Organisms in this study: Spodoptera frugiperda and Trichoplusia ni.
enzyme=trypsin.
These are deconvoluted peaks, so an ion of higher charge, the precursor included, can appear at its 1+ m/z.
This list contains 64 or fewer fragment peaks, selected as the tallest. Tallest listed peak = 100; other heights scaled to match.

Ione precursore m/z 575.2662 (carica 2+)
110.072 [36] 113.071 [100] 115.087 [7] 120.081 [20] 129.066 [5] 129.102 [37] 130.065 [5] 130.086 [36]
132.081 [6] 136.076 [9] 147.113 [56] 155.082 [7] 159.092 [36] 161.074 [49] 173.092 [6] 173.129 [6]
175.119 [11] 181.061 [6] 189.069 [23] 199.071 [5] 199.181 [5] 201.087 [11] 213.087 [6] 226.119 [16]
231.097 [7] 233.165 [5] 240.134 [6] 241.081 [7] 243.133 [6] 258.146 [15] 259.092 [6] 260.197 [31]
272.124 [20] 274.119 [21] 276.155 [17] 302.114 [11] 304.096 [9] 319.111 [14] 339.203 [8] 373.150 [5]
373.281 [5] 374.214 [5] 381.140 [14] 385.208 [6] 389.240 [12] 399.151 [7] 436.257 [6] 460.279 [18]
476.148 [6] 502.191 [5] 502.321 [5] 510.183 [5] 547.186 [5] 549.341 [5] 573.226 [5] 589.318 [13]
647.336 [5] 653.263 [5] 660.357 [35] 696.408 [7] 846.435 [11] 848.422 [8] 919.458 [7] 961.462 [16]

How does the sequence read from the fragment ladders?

Neutral mass 1148.518 Da (precursor m/z 575.2662, 2+).

Reading the y ions from the C-terminus, with water plus a proton (19.018) as the start:
y1 147.113: +128.095 = K
y2 276.155: +129.042 = E
y3 389.240: +113.085 = L/I
y4 460.279: +71.039 = A
y5 589.318: +129.039 = E
y6 660.357: +71.039 = A
y7 846.435: +186.078 = W
y8 961.462: +115.027 = D
Gap from the last y ion to MH+: 188.06 = tentatively G + M, or S + T, order unknown

In the b series, reading runs from the N-terminus and begins at a proton (1.007):
b2 189.069: +188.062 = tentatively G + M, or S + T, order unknown
b3 304.096: +115.027 = D

Reading, N- to C-terminus: [188.062]DWAEALEK (unresolved stretches are given as masses). L is written for L/I.

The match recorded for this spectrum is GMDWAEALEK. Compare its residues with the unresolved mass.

- GM: calculated 188.062, observed 188.062
Total: 1148.517 Da calculated, 1148.518 Da from the precursor.

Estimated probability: 0.99
Interpreted peaks:
147.113 y1
276.155 y2
389.240 y3
460.279 y4
589.318 y5
660.357 y6
846.435 y7
961.462 y8
189.069 b2
304.096 b3
129.102 y1-H2O
130.086 y1-NH3
258.146 y2-H2O
161.074 a2
272.124 AEA internal
373.150 DWA internal
385.208 AEAL internal
502.191 DWAE internal
159.092 Imm-W